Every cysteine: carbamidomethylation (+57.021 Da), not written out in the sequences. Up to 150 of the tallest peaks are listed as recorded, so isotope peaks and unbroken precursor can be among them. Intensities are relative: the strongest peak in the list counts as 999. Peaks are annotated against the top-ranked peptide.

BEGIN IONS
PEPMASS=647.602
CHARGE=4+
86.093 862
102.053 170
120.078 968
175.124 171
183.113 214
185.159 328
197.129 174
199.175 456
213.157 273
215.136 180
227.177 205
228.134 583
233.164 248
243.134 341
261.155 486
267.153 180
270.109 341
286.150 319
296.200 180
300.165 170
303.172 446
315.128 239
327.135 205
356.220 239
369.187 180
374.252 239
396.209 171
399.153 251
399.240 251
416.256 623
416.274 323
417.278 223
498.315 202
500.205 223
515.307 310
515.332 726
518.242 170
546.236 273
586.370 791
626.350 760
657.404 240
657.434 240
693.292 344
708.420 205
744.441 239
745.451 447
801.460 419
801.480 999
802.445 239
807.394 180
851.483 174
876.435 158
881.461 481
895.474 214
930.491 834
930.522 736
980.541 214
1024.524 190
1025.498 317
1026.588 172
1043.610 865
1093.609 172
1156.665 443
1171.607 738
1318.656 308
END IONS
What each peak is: 303.172 [y2] | 416.256 [y3] | 515.332 [y4] | 586.370 [y5] | 657.404 [y6] | 744.441 [y7] | 801.460 [y8] | 930.491 [y9] | 1156.665 [y11] | 213.157 [b2] | 626.350 [b6] | 1318.656 [b12] | 286.150 [y2-17] | 399.240 [y3-17] | 895.474 [y16-18(2+)] | 270.109 [int. PGD] | 315.128 [int. QGE] | 356.220 [int. ILE] | 399.153 [int. EPGD] | 693.292 [int. PGDEFF] | 120.078 [Imm-F]
Putative peptide: IVVQGEPGDEFFIILEGSAAVLQR (0.99)
PTMs: none
Elemental formula: C118H187N29O36
Theoretical neutral mass: 2586.3694 Da
Bonds covered: 12 of 23
Protein: cAMP-dependent protein kinase type I-alpha regulatory subunit (PRKAR1A, P10644)
Species: Homo sapiens
Order not fixed by the main ion series: I1-V2, V3-E6, P7-F12, Q23-R24

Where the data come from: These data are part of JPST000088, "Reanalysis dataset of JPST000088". Source organism: Homo sapiens. Raw data were re-searched with three search engines and a combined score under target-decoy FDR control. Runs are repeated analyses of the same fibroblast line, with no experimental groups. Proteins were subjected to digestion with trypsin. Instrument = TripleTOF 5600.